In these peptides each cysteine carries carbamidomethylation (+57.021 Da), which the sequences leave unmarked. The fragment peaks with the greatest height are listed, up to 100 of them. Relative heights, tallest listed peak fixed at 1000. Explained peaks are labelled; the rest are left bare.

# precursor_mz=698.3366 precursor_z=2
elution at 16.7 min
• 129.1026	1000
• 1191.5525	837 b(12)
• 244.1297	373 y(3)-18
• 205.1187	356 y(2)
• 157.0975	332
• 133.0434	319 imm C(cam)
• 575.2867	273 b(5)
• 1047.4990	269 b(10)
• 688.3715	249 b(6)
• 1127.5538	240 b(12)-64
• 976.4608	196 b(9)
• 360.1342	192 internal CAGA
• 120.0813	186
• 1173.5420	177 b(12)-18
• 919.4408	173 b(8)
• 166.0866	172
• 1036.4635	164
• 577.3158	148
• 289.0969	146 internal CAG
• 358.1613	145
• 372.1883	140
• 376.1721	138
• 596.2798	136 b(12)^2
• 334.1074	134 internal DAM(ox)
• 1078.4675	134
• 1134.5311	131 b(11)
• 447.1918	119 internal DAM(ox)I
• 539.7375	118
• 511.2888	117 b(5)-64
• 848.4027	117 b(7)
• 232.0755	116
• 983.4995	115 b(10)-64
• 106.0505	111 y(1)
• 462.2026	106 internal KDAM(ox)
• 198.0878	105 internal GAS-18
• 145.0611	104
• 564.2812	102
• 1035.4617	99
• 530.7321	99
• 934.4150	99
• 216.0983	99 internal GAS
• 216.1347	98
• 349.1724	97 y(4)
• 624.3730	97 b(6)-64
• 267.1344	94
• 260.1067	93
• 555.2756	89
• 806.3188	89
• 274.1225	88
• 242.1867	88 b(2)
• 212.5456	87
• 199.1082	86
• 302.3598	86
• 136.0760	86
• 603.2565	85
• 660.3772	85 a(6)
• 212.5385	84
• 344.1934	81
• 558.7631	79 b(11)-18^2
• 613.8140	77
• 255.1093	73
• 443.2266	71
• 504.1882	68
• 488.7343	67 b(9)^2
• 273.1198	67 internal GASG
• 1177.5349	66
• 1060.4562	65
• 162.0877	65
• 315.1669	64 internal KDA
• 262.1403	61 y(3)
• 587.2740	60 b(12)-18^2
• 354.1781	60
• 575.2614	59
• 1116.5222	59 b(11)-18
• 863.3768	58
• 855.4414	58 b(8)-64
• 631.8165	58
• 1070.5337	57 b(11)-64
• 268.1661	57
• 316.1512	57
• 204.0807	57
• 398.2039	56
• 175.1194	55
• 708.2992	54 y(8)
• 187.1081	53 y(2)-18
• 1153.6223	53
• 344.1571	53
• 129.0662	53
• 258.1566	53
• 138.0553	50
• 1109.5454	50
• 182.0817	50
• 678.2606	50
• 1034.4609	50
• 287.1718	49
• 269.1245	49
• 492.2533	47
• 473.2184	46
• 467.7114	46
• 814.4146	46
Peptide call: IKDAM(ox)ICAGASGVS 0.99
Molecular formula: C56H98N16O21S2
Monoisotopic mass: 1394.6534 Da
Precursor mass error: +3.8 ppm
Bond coverage: 10 of 13
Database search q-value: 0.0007
Protein: Chymotrypsinogen A (P00766)
Position in protein: 176-189
Neutral mass: 1394.659 Da
Termini: one end was not made by the enzyme
Residues the ladder does not order: I1-K2, D3-M5

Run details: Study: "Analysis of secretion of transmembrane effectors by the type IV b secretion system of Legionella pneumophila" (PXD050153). In terms of species, the sample is from Legionella pneumophila. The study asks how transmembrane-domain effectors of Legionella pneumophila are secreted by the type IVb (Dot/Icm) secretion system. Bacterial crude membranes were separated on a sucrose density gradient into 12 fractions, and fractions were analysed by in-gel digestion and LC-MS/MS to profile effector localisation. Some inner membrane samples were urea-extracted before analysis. Peptides were produced with trypsin as the protease. The instrument was Q Exactive, and the fragmentation method was HCD.